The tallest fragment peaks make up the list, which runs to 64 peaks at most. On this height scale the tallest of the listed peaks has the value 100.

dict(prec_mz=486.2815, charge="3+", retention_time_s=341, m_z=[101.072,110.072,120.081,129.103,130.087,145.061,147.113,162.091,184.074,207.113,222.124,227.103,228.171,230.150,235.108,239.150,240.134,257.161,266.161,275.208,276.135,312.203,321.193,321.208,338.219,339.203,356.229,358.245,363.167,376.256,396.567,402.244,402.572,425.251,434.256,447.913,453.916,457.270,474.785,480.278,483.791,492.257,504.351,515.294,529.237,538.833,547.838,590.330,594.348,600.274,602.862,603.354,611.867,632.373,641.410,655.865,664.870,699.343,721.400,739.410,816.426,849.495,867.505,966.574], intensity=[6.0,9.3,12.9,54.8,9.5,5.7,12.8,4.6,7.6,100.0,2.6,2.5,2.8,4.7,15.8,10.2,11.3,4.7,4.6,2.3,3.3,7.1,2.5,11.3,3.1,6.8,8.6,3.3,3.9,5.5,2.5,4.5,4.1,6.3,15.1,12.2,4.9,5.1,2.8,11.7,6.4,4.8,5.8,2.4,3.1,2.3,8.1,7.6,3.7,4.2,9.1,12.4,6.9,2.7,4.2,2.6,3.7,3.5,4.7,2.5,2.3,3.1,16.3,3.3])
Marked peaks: 101.072 Q immonium; 110.072 H immonium; 120.081 F immonium; 129.103 y1-H2O; 130.087 y1-NH3; 147.113 y1; 207.113 a2; 227.103 internal-PE; 228.171 internal-KV; 230.150 internal-KT; 235.108 b2; 257.161 internal-QK; 266.161 internal-HK; 275.208 y2; 276.135 internal-FQ; 312.203 y5-H2O^2; 321.208 y5^2; 356.229 internal-QKV; 358.245 y3-H2O; 363.167 b3; 376.256 y3; 425.251 y7-H2O^2; 434.256 y7^2; 457.270 y11^3; 474.785 y8-H2O^2; 480.278 prec-H2O^3; 483.791 y8^2; 492.257 internal-PEHK; 504.351 y4; 538.833 y9-H2O^2; 547.838 y9^2; 590.330 b5; 602.862 y10-H2O^2; 603.354 y10-NH3^2; 611.867 y10^2; 641.410 y5; 655.865 b11^2; 721.400 internal-PEHKTK; 816.426 b7; 849.495 y7-H2O; 867.505 y7; 966.574 y8
Sequences that fit: {"SFQKVPEHKTKK": "confident"}
Mods: none; Molecular formula: C66H109N19O18; Monoisotopic mass: 1455.8198 Da; Precursor mass error: +2.0 ppm; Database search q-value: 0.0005; Order not shown by the fragments: P6-E7

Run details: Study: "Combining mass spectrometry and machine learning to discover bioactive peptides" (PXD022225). organism=Mus musculus. These are peptides measured without any protease digest. The fragmentation method was HCD.